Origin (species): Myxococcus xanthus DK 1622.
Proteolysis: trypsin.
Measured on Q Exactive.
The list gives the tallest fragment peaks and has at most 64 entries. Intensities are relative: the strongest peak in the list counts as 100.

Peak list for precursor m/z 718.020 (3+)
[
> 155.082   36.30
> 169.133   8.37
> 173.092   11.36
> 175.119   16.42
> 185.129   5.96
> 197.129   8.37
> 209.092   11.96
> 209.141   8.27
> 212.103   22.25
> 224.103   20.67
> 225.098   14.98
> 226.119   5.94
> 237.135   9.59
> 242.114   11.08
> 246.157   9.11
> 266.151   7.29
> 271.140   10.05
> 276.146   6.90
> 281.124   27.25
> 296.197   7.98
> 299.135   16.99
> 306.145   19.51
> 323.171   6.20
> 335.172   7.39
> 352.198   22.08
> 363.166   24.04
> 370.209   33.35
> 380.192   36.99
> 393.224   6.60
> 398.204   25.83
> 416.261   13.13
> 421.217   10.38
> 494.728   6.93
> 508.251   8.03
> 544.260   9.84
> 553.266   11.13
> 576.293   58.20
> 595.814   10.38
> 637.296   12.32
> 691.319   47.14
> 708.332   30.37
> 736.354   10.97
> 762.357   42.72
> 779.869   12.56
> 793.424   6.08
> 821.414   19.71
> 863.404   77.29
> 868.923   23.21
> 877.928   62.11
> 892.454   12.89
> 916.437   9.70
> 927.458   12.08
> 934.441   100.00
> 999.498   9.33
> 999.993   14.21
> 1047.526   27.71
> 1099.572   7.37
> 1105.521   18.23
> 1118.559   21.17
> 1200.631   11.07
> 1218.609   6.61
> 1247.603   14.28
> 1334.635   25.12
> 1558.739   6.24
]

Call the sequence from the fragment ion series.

The 3+ precursor ion, m/z 718.020, has neutral mass 2151.038 Da.

From a start of water plus a proton (19.018), the y ions read from the C-terminal end:
y1 175.119: +156.101 = R
y2 246.157: +71.038 = A
y4 416.261: +170.104 = tentatively A + V, or G + L/I, order unknown
y5 576.293: +160.032 = C(+57.02)
y6 691.319: +115.026 = D
y7 762.357: +71.038 = A
y8 863.404: +101.047 = T
y9 934.441: +71.037 = A
y10 1047.526: +113.085 = L/I
y11 1118.559: +71.033 = A
y12 1247.603: +129.044 = E
y13 1334.635: +87.032 = S
y15 1558.739: +224.104 = tentatively H + S, order unknown
Between the last y ion and the whole peptide (MH+): 593.31 = an unassigned stretch

b series, N-terminal end first, starting from the mass of a proton (1.007):
b2 155.082: +154.075 = tentatively G + P, order unknown
b3 212.103: +57.021 = G
b4 299.135: +87.032 = S
b5 398.204: +99.069 = V
b? 1105.521: +707.317 = an unassigned stretch
b? 1218.609: +113.088 = L/I

From b 398.204, y 1558.739 and the neutral mass: 196.11 = tentatively P + V, order unknown

These singly charged ions give only part of the sequence: <154.075>GSV<196.11><224.104>SEALATADC[Carbamidomethyl]<170.104>AR. L stands for leucine or isoleucine, which have the same mass.

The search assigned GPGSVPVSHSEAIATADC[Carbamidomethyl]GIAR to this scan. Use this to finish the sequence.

GP accounts for the 154.075 gap (calc. 154.074).
PV accounts for the 196.11 gap (calc. 196.121).
SH accounts for the 224.104 gap (calc. 224.091).
GI accounts for the 170.104 gap (calc. 170.106).
Calculated mass 2151.038 Da; observed 2151.038 Da.

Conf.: very high, 99%
Marked peaks: 155.082 -> b2, 169.133 -> VP-CO internal, 173.092 -> AT internal, 175.119 -> y1, 185.129 -> AI internal, 197.129 -> VP internal, 212.103 -> b3, 224.103 -> PGS-H2O internal, 225.098 -> SH internal, 242.114 -> PGS internal, 246.157 -> y2, 271.140 -> a4, 281.124 -> b4-H2O, 296.197 -> VPV internal, 299.135 -> b4, 370.209 -> a5, 380.192 -> b5-H2O, 398.204 -> b5, 416.261 -> y4, 421.217 -> PVSH internal, 508.251 -> PVSHS internal, 544.260 -> b12-H2O(2+), 553.266 -> b12(2+), 576.293 -> y5, 637.296 -> PVSHSE internal, 691.319 -> y6, 736.354 -> y14(2+), 762.357 -> y7, 779.869 -> y15(2+), 863.404 -> y8, 868.923 -> y17-H2O(2+), 877.928 -> y17(2+), 916.437 -> y9-H2O, 927.458 -> y18(2+), 934.441 -> y9, 999.498 -> y20(2+), 999.993 -> y20(2+)+i, 1047.526 -> y10, 1105.521 -> b12, 1118.559 -> y11, 1218.609 -> b13, 1247.603 -> y12, 1334.635 -> y13, 1558.739 -> y15